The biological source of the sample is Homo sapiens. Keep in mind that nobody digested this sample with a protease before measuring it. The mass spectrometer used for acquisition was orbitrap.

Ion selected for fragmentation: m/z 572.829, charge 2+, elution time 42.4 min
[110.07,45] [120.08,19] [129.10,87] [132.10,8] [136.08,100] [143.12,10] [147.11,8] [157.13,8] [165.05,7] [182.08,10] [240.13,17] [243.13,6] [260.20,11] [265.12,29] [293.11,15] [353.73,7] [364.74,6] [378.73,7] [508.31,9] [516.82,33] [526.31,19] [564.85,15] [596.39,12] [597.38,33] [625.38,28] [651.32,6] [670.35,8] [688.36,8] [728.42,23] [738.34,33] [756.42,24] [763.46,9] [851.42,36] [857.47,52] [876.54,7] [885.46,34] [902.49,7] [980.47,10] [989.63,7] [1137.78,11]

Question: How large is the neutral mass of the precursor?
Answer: Using (m/z − 1.00728) × 2, the mass is 1143.643 Da.

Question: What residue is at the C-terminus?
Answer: Leucine or isoleucine, i.e. L/I.

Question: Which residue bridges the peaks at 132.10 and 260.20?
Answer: Between the peaks lies a gap of 128.10, matching lysine (K), for which the residue mass is 128.09.

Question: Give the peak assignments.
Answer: y1 +L = 132.10, y2 +K = 260.20, b4 = 526.31, b5 +V = 625.38, b6 +M = 756.42, b7 +E = 885.46, a5 = 597.38, a6 = 728.42, a7 = 857.47

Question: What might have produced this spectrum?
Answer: RQIQVMEKL, probability 0.99